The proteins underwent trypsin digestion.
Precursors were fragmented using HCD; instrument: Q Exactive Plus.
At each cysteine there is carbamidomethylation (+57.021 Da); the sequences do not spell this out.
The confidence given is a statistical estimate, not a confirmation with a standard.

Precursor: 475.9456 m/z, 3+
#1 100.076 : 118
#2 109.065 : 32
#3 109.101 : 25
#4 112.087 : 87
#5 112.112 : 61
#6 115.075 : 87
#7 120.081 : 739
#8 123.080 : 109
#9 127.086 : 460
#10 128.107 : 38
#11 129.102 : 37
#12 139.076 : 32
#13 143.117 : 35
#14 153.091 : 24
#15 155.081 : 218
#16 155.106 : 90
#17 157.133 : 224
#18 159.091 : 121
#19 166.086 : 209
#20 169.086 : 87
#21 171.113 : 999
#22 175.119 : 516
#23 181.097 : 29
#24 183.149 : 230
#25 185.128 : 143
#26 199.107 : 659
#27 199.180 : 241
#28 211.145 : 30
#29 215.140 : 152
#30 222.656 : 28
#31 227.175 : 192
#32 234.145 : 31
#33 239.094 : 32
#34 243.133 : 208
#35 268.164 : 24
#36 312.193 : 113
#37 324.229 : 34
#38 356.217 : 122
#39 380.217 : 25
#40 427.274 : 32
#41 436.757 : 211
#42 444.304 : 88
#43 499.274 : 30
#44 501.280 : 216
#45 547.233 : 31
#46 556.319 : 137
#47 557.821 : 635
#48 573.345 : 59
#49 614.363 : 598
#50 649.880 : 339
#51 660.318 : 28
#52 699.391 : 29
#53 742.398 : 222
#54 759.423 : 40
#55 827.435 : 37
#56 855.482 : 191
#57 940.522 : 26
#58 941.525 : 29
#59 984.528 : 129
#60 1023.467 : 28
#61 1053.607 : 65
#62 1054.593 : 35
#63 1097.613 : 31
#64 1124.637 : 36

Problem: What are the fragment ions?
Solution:
a2: 171.113
b2: 199.107
y8 2+: 557.821
y9 2+: 614.363
y1: 175.119
y10 2+: 649.880
LL-CO internal: 199.180
AL-CO internal: 157.133
y5-NH3: 742.398
y7 2+: 501.280
y6 2+: 436.757
LE internal: 243.133
LL internal: 227.175
y6-NH3: 855.482
LE-CO internal: 215.140
AL internal: 185.128
y4-NH3: 556.319
y7-NH3: 984.528
LLE internal: 356.217
immonium W: 159.091
a1: 100.076
b3: 312.193
y3: 444.304
immonium R-NH3: 112.087
y4: 573.345
y5: 759.423
y3-NH3: 427.274
y8-NH3: 1097.613
b2-H2O: 181.097
y3 2+: 222.656
y5 2+: 380.217

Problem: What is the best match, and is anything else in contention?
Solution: (+26)-TALLELWELRR
Probability: 85%

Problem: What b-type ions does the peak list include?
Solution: b2 and b3.

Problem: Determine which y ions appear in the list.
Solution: y1, y3, y4, y5, y6, y7, y8, y9 and y10.